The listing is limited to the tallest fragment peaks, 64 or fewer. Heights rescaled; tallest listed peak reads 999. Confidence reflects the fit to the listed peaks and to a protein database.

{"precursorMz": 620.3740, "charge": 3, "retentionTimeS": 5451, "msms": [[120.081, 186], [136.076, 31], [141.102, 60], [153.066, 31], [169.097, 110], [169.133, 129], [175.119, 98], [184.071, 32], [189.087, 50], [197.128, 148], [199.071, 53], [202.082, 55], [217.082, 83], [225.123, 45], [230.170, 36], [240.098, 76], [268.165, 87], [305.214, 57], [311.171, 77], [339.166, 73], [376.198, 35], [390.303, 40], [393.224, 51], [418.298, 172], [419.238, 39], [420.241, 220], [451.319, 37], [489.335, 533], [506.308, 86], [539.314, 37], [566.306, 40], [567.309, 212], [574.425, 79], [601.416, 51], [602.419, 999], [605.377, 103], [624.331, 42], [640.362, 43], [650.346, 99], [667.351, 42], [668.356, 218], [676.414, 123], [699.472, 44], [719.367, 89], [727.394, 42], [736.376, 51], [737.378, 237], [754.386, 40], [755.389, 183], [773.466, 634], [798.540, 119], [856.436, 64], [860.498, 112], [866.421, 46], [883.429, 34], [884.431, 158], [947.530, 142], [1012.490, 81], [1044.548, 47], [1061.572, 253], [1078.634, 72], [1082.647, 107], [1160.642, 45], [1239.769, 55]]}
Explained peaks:
175.119,y1+
393.224,y3+
506.308,y4+
605.377,y5+
676.414,y6+
773.466,y7+
860.498,y8+
947.530,y9+
1061.572,y10+
1160.642,y11+
418.298,b1+
489.335,b2+
602.419,b3+
699.472,b4+
798.540,b5+
376.198,y3-NH3+
1044.548,y10-NH3+
390.303,a1+
574.425,a3+
141.102,internal PA-CO
169.097,internal PA
169.133,internal PV-CO
184.071,internal NS-H2O
197.128,internal PV
202.082,internal NS
268.165,internal PAV
311.171,internal PVN
120.081,Imm-F
305.214,tag ion
Possible identities:
1. [+304.2071]-LALPVNSSPAVIFAR	99%
Mods: a TMTpro tag on the N-terminus
Elemental formula: C80[13C]7H144N20[15N]2O22
Monoisotopic mass: 1858.1001 Da
Mass error: +0.0 ppm
Share of listed intensity explained: 62%
Bonds covered: 13 of 14
From protein: Choline O-acetyltransferase (Chat, P32738)
Position in protein: 100-114
Organism: Rattus norvegicus
Precursor neutral mass: 1858.100 Da
Residues whose order the peaks leave open: F13-A14

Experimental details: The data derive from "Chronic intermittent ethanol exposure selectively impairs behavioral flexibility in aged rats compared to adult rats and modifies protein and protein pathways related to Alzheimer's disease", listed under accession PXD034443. Source species: Rattus norvegicus. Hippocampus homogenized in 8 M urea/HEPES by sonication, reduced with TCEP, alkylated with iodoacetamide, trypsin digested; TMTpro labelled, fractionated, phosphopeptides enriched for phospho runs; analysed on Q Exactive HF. Sample details: material: hippocampus; time: aged (70 weeks old at start); tmt mix: ethanol gavage and water gavage rats; fraction: 21. The peptides come from proteins digested with trypsin. Run on Q Exactive HF.